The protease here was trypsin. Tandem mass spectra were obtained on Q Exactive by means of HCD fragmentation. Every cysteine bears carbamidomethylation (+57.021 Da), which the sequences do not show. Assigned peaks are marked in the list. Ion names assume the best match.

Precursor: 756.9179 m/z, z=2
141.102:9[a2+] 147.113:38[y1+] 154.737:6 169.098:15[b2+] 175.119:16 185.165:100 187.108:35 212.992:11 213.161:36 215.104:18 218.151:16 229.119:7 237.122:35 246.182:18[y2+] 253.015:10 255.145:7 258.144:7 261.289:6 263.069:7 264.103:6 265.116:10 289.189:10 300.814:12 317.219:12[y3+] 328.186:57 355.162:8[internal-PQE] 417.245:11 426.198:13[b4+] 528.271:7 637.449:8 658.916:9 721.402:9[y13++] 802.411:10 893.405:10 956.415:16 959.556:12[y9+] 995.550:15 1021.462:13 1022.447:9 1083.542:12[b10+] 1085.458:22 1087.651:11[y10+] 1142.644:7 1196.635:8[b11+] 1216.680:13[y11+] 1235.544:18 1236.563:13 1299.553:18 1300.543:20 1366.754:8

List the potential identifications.
APQEKEESLALAVK
Confidence: very high

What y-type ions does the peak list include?
y1, y2, y3, y9, y10, y11 and y13.

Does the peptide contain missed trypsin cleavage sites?
1 found, after K5.

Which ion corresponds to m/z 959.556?
The ion observed at m/z 959.556 is y9+. It represents the last 9 residues (EESLALAVK), charge 1+.